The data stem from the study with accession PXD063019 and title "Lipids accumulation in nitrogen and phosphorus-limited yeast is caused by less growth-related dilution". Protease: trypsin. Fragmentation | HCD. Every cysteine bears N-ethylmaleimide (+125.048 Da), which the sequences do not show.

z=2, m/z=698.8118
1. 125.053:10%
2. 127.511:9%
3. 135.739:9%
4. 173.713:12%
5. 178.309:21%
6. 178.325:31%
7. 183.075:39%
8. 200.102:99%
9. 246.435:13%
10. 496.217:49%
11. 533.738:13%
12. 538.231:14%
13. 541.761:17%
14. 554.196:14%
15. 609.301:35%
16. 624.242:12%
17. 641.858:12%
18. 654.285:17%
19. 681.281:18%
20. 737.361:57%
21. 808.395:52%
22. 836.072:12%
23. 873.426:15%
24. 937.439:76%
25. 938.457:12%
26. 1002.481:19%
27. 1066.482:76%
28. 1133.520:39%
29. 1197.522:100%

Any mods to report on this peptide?
Yes, the peptide is modified: oxidation on M10.

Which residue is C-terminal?
Arginine [R].

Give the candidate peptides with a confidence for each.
{"AQMEEAQLSM[+15.9949]SR": "firm, 99%"}

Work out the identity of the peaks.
{"183.075": "b2-17", "200.102": "b2", "496.217": "y4", "533.738": "y9(2+)", "609.301": "y5", "654.285": "y11-18(2+)", "737.361": "y6", "808.395": "y7", "937.439": "y8", "1002.481": "y9-64", "1066.482": "y9", "1133.520": "y10-64", "1197.522": "y10"}